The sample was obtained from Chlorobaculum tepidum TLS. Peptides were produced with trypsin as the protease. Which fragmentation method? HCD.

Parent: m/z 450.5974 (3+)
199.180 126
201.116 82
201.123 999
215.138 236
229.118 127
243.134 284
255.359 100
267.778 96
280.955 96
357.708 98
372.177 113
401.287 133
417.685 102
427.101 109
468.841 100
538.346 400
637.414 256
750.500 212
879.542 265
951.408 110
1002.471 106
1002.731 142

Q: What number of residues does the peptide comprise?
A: 11 residues long.

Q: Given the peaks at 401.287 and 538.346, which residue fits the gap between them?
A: That is a gap of 137.059, so it matches histidine (H) (residue mass 137.059).

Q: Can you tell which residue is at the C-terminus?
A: Arginine, symbol R.

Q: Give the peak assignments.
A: 401.287 -> y(3) | 538.346 -> y(4) | 637.414 -> y(5) | 750.500 -> y(6) | 879.542 -> y(7) | 229.118 -> b(2) | 201.123 -> a(2) | 215.138 -> int. LE-CO | 243.134 -> int. LE | 372.177 -> int. LEE

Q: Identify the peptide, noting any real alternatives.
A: DLLEELVHIIR, 99%

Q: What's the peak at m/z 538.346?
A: m/z 538.346 = y(4); the last 4 residues (HIIR), charge 1+.

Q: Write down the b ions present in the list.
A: b2.

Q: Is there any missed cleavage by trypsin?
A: None present.